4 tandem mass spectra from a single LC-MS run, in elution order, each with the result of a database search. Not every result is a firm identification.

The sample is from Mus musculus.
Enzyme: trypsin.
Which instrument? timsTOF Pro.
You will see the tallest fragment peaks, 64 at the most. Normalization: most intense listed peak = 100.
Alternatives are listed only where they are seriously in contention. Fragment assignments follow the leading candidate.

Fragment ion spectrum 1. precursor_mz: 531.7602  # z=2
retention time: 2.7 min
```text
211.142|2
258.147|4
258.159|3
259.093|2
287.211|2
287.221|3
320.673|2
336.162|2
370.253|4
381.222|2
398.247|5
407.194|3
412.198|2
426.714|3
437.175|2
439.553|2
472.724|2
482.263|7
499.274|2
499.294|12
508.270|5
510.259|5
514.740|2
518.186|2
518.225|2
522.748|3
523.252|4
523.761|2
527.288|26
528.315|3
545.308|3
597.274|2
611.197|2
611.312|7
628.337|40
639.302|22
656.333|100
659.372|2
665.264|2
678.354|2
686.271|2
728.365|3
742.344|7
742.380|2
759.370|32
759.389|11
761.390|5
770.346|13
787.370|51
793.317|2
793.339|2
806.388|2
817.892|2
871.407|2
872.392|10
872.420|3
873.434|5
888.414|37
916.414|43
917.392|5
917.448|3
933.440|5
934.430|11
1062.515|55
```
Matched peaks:
407.19 y3 +MEK
665.26 y5 +EE
793.34 y6 +Q
398.25 b3 +RIQ
527.29 b4 +E
656.33 b5 +E
787.37 b6 +M
916.41 b7 +E
258.15 y2-H2O
518.23 y4-H2O
888.41 y7-H2O
381.22 b3-NH3
510.26 b4-NH3
639.30 b5-NH3
770.35 b6-NH3
370.25 a3
499.29 a4
628.34 a5
522.75 parent-H2O++
523.25 parent-NH3++
1062.52 parent
259.09 int. EE
518.19 int. QEEM
ID: RIQEEMEK, 90%
Modified residues: none

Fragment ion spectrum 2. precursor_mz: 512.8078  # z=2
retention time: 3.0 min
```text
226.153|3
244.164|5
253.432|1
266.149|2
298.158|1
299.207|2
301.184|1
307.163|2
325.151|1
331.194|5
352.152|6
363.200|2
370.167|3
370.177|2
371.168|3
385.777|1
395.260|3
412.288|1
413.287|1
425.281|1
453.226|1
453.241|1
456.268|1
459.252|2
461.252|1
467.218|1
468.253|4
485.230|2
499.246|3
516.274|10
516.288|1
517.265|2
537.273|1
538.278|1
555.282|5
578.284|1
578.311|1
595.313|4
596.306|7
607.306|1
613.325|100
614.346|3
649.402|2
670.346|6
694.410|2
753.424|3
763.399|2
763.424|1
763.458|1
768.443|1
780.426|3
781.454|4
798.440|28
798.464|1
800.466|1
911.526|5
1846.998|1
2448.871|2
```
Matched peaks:
244.16 y2 +PK
301.18 y3 +G
516.27 y5 +TN
226.15 b2 +KP
781.45 b8
499.25 y5-NH3
ID: KPVIATNGPK, 50%

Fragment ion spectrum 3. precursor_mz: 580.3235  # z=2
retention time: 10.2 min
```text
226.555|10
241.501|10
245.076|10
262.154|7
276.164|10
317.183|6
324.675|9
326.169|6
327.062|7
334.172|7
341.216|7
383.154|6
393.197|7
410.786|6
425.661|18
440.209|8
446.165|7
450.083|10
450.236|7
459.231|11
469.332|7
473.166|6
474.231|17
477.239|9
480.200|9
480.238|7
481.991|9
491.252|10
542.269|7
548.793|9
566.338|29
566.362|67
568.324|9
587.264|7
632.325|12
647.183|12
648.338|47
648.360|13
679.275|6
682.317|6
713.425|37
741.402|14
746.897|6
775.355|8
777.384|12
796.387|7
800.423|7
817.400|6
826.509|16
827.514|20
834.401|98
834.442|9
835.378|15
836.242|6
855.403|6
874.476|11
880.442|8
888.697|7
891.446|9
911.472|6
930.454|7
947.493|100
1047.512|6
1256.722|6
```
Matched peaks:
276.16 y2 +TR
648.34 y5 +PQF
324.68 y5++
777.38 y6 +E
834.40 y7 +G
947.49 y8 +L
930.45 y8-NH3
474.23 int. PQFT
ID: LVLGEPQFTR, 99%
Modified residues: none

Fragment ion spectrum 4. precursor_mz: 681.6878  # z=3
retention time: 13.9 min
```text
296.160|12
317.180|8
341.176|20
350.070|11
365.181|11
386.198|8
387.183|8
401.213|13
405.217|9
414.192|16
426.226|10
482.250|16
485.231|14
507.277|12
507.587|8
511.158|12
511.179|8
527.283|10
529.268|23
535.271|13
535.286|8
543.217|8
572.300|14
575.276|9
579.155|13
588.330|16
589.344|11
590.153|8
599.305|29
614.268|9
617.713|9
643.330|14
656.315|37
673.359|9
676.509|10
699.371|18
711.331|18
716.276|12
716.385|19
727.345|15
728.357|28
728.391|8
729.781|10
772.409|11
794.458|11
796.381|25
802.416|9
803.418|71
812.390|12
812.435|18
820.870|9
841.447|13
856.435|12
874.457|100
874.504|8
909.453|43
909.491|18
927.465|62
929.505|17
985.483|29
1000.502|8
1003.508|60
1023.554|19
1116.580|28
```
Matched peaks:
588.33 y5
716.39 y6 +Q
803.42 y7 +S
874.46 y8 +A
1003.51 y9 +E
1116.58 y10 +L
527.28 b5
656.32 b6 +E
727.35 b7 +A
927.47 b9 +LS
386.20 y3-H2O
387.18 y3-NH3
699.37 y6-NH3
856.44 y8-H2O
985.48 y9-H2O
909.45 b9-H2O
414.19 int. EGQV
ID: LEGQVEALSLEASQALQEK, 90%
Modified residues: none